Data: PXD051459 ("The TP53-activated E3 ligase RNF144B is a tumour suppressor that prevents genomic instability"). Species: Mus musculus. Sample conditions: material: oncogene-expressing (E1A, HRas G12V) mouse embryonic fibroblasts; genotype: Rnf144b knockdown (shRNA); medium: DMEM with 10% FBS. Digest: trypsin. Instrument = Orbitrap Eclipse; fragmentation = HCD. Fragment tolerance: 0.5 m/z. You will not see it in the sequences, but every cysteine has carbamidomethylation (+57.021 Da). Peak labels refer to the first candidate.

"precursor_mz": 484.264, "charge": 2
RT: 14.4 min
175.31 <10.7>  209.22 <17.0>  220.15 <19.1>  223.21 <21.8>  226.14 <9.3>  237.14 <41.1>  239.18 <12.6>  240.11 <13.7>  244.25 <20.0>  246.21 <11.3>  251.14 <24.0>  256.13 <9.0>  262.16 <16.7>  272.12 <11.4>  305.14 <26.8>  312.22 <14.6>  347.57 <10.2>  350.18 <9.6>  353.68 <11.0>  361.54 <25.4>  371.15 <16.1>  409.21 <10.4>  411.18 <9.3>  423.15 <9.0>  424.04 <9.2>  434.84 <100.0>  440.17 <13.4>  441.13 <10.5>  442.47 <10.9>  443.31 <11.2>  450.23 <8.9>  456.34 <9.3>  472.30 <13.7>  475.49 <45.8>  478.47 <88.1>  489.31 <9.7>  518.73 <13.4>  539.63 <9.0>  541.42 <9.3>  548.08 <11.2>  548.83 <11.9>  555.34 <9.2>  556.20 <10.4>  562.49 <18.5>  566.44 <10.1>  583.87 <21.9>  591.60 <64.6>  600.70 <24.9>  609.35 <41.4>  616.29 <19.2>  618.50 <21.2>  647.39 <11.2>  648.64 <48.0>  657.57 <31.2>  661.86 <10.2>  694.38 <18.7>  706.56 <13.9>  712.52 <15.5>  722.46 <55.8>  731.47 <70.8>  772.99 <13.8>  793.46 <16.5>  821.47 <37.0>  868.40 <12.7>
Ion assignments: 209.22 [a2], 237.14 [b2], 262.16 [y2], 350.18 [b3], 434.84 [y7²⁺], 472.30 [y4-NH3], 475.49 [parent-H2O²⁺], 489.31 [y4], 618.50 [y5], 731.47 [y6], 821.47 [b7], 868.40 [y7]
Peptide candidates:
#1 VHLEQVDK | 0.99
PTMs: none
Theoretical neutral mass: 966.5134 Da
Bonds covered: 6 of 7
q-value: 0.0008
Protein's organism: Mus musculus
Order taken from the database: Q5-V6